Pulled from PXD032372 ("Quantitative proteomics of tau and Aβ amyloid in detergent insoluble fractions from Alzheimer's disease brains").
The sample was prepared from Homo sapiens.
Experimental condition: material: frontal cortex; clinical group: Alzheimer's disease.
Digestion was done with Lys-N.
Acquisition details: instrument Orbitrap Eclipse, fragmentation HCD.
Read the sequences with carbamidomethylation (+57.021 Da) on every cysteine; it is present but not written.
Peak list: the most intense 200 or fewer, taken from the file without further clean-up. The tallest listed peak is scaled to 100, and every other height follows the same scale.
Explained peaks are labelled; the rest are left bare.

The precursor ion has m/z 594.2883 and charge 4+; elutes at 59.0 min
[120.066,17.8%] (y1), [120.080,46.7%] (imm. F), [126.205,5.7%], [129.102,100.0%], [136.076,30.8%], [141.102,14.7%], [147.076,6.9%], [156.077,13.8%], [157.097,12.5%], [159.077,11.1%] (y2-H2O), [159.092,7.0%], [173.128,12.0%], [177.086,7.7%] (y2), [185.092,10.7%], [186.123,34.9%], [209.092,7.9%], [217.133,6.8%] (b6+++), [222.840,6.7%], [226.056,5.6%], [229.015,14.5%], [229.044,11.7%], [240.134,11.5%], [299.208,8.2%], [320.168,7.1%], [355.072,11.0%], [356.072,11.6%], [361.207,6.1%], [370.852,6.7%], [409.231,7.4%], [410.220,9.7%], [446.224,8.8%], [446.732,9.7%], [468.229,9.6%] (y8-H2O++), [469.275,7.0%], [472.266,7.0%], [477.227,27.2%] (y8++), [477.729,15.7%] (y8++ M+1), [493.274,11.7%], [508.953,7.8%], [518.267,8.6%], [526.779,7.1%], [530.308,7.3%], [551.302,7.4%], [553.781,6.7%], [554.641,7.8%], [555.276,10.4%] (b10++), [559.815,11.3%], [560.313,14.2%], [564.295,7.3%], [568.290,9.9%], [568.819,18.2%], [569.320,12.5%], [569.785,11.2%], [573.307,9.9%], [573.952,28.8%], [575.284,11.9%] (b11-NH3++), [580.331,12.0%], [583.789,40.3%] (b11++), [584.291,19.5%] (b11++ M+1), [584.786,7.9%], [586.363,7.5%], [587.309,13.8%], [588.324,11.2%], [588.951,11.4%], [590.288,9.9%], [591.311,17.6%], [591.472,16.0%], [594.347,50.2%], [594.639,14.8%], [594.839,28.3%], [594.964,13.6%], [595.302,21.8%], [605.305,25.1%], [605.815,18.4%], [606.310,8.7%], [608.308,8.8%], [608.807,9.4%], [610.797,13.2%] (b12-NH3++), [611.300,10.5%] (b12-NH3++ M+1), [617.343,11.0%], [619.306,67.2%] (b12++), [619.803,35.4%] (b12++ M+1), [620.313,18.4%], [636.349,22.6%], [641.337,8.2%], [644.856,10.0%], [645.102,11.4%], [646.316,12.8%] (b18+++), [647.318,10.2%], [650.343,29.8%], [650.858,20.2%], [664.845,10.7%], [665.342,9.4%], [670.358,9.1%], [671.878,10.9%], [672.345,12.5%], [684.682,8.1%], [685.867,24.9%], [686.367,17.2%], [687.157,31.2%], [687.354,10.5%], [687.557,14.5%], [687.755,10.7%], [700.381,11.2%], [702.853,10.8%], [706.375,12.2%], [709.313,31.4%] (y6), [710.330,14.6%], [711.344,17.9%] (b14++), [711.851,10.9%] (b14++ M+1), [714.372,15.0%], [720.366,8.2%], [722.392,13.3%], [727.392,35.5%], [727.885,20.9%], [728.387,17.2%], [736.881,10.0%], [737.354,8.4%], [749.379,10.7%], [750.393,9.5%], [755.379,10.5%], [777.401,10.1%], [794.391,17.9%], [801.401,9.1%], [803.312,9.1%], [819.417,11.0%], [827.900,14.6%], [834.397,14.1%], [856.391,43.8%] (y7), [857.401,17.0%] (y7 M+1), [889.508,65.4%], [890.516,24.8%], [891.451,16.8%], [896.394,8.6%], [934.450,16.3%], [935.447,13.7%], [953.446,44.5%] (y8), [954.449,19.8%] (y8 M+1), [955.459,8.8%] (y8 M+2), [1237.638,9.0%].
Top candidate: KNVLGHM(ox)QQGGAPSPFDRNFGT (0.90)
Modified residues: oxidation on M7
Chemical formula: C102H156N32O32S
Mass error: -1.8 ppm
Matched intensity: 25%
Bonds covered: 10 of 21
Protein match: ATP-dependent 6-phosphofructokinase, platelet type (PFKP, Q01813)
Location: 666-687
Observed mass: 2373.124 Da